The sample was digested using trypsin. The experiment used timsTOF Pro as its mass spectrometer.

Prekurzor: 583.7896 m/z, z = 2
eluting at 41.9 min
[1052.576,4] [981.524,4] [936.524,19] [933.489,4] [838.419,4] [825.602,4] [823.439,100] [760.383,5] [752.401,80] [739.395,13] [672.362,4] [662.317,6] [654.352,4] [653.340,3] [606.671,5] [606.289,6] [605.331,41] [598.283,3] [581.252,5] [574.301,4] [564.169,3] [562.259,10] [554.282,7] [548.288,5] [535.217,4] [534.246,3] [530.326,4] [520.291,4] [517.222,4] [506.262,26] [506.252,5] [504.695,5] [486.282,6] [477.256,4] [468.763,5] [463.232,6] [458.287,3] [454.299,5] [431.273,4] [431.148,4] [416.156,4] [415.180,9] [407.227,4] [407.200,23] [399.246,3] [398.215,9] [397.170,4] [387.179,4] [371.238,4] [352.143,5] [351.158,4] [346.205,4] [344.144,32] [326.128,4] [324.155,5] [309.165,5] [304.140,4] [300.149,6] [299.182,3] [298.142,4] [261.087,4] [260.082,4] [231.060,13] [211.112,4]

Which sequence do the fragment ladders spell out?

Precursor m/z = 583.7896, charge = 2+, neutral mass = 1165.565 Da.

y ladder (C-terminus first), start = water + proton (19.018):
y(n) 407.200: +388.182 = residues not identified by this step
y(n) 506.262: +99.062 = V
y(n) 605.331: +99.069 = V
y(n) 752.401: +147.070 = F
y(n) 823.439: +71.038 = A
y(n) 936.524: +113.085 = L/I
Remainder from the last y ion to MH+: 230.05 = possibly D + D

b ions: N-terminus first, starting mass one proton (1.007):
b2 231.060: +230.053 = possibly D + D
b3 344.144: +113.084 = L/I
b4 415.180: +71.036 = A
b5 562.259: +147.079 = F
b7 760.383: +198.124 = possibly V + V
Step from the final b ion to the whole peptide (MH+ - H2O): 388.18 = residues not identified by this step

Reading, N- to C-terminus: <230.053>LAFVV<388.182> (unresolved stretches are given as masses). Mass does not tell L from I, so L stands for either.

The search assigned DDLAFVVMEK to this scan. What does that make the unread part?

230.053 Da is DD, whose residues add up to 230.054.
388.182 Da is MEK, whose residues add up to 388.178.
Its calculated mass is 1165.569 Da, and the precursor gives 1165.565.

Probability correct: 0.99
Ion assignments: y3 407.200, y4 506.262, y5 605.331, y6 752.401, y7 823.439, y8 936.524, y8 2+ 468.763, b2 231.060, b3 344.144, b4 415.180, b5 562.259, b7 760.383, b4-H2O 397.170